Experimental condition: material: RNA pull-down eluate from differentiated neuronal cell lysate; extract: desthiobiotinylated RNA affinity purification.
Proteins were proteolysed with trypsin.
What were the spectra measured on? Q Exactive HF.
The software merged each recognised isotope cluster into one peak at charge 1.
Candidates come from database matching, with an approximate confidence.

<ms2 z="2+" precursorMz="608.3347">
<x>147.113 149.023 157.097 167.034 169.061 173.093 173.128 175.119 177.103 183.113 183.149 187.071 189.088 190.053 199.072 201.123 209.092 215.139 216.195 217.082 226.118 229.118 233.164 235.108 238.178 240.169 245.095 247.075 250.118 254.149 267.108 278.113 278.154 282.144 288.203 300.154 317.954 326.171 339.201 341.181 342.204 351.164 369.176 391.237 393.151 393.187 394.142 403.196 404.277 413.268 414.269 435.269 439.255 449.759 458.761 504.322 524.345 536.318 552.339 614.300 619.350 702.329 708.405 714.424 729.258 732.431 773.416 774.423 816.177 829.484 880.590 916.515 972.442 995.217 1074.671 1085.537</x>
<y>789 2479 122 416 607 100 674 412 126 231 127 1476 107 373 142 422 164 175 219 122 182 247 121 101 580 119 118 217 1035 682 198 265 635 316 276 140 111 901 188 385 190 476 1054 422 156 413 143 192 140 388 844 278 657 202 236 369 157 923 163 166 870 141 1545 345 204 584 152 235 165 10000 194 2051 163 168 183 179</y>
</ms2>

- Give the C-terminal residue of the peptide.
  That is lysine (K).

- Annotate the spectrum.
  147.11 y1 +K | 278.15 y2 +M | 391.24 y3 +L | 504.32 y4 +L | 619.35 y5 +D | 732.43 y6 +L | 829.48 y7 +P | 916.52 y8 +S | 458.76 y8 2+ | 187.07 b2 +EG | 300.15 b3 +L | 714.42 y6-H2O | 449.76 y8-H2O 2+ | 169.06 b2-H2O | 282.14 b3-H2O | 369.18 b4-H2O | 173.13 LS-CO internal | 183.11 LS-H2O internal | 201.12 LS internal | 229.12 LD internal | 326.17 PLD internal | 342.20 LDL internal | 439.26 PLDL internal | 552.34 PLDLL internal

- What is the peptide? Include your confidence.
  1) EGLSPLDLLMK (confidence 0.99)

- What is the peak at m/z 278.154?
  You are looking at y2 at m/z 278.154, which corresponds to the last 2 residues (MK), charge 1+.

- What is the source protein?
  Inhibitor of Bruton tyrosine kinase (Ibtk, Q6ZPR6), residues 118 to 128.

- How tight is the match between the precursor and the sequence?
  The m/z should be 608.3363 in theory, so the error is -2.6 ppm.

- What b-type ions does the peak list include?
  b2 and b3.